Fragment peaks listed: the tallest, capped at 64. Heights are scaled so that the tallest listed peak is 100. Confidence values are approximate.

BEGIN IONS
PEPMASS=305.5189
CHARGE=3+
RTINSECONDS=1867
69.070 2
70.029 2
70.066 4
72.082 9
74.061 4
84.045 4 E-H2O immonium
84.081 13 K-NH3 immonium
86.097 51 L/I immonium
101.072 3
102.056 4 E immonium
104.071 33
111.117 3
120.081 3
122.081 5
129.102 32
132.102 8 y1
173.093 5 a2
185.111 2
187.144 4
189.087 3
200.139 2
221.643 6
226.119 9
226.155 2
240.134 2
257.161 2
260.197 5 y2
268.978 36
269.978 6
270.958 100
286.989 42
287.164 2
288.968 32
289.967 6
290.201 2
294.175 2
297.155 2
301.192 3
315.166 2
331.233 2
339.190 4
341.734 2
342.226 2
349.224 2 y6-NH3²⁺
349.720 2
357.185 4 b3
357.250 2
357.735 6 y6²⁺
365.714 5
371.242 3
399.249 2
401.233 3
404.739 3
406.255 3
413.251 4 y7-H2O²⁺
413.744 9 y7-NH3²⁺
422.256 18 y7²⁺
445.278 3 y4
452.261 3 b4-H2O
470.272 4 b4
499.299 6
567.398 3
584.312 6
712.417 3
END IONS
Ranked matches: {"AERIANKL": "medium", "IREANKLA": "very low"}
More than one sequence is compatible with the scan.
Measured neutral mass: 913.535 Da

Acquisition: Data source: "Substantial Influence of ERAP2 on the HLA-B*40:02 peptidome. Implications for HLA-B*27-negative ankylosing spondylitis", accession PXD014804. The sample originates from Homo sapiens. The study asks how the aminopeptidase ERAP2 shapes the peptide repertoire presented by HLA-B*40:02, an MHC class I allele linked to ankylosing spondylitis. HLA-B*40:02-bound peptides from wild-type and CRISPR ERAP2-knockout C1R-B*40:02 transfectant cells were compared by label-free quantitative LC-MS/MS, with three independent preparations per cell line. Sample conditions: strain: HMy2.C1R transfected with HLA-B*40:02; material: B lymphoblastoid cells; extract: HLA class I-bound peptides (W6/32 immunoaffinity, acid elution). These peptides were analyzed without prior protease digestion. Instrument used: Q Exactive. Fragmentation used: HCD.